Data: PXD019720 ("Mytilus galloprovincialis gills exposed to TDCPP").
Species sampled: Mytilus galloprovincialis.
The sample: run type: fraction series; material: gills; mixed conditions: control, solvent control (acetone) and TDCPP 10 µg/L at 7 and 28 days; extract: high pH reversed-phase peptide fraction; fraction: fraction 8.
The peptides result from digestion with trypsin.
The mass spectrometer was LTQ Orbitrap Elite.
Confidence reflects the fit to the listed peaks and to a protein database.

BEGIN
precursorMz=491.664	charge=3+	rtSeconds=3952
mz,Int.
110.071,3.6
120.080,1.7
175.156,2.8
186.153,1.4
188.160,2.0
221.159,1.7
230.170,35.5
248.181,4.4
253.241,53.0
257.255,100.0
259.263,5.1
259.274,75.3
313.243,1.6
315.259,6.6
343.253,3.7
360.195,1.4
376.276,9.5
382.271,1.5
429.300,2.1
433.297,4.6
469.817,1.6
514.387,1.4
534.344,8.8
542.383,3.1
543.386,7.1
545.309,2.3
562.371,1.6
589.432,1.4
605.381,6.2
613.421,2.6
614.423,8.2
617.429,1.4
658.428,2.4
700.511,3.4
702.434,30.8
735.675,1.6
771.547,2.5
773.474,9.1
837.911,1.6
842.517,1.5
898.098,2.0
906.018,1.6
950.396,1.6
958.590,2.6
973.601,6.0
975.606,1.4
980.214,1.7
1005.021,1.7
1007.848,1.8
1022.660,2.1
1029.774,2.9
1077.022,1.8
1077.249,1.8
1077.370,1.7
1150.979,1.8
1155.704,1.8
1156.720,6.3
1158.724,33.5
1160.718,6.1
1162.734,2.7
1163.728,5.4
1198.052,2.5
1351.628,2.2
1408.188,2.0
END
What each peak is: 376.276 y1 +K[TMT6plex], 433.297 y2 +G, 534.344 y3 +T, 605.381 y4 +A, 702.434 y5 +P, 773.474 y6 +A, 343.253 b1 +[TMT6plex]-I, 700.511 b2 +K[TMT6plex], 771.547 b3 +A, 315.259 a1, 230.170 cleaved tag
Best match: [TMT6plex]-IK[TMT6plex]APATGK[TMT6plex]
Match confidence: very high
Calculated mass: 1471.9695 Da | Bonds covered: 7 of 7 | Neutral mass: 1471.970 Da